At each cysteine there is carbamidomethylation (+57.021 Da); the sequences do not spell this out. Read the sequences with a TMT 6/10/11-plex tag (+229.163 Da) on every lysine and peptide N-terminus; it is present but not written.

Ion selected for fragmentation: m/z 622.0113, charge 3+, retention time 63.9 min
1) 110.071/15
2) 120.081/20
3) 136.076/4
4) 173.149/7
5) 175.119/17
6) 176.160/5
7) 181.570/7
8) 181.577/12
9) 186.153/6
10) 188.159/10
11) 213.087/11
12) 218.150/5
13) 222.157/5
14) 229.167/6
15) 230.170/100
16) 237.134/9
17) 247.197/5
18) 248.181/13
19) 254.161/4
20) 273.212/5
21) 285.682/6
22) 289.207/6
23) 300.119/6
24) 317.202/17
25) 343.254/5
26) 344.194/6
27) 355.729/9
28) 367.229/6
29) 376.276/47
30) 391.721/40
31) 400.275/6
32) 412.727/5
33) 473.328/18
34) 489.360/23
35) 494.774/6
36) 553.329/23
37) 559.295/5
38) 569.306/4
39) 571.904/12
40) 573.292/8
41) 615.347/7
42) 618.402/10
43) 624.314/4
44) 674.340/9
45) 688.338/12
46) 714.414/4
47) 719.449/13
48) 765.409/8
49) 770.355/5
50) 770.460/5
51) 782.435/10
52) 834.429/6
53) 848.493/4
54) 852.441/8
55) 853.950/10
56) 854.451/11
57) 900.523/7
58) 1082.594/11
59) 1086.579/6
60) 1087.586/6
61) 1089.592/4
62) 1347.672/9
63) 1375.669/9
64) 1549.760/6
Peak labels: 120.081 [immonium F] | 230.170 [whole tag] | 285.682 [b3++] | 289.207 [a1] | 300.119 [internal PDS] | 317.202 [b1] | 376.276 [y1] | 391.721 [b5++] | 489.360 [y2] | 553.329 [b3-NH3] | 573.292 [b8++] | 618.402 [y3] | 688.338 [b10++] | 719.449 [y4] | 765.409 [b5-NH3] | 782.435 [b5] | 848.493 [y5] | 852.441 [b6-NH3] | 1082.594 [y7] | 1347.672 [a10] | 1375.669 [b10]
Candidate sequences:
1. SPRPDSFETEIK, 0.99
Mods: only the fixed ones
Chemical formula: C77[13C]8H136N18[15N]2O26
Monoisotopic mass: 1863.0144 Da
Precursor mass error: -1.2 ppm
Matched intensity: 55%
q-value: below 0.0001
Source protein: Rab3 GTPase-activating protein non-catalytic subunit (Rab3gap2, Q8BMG7)
Residues: 566-577
Organism: Mus musculus
Precursor neutral mass: 1863.012 Da
Order taken from the database: P2-R3, P4-D5, S6-F7

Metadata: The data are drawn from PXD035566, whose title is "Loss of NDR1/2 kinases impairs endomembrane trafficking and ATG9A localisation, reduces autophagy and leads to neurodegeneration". Species of origin: Mus musculus. Sample details: strain: C57BL/6J background; material: hippocampus; time: postnatal day 20; extract: total proteome (phospho-enrichment flow-through), high-pH reversed-phase fraction; tmt mix: 5 control and 5 Ndr1/2 double knockout hippocampi; fraction: high-pH fraction 4. The digesting enzyme was trypsin. Instrument: Orbitrap Eclipse (fragmentation by HCD).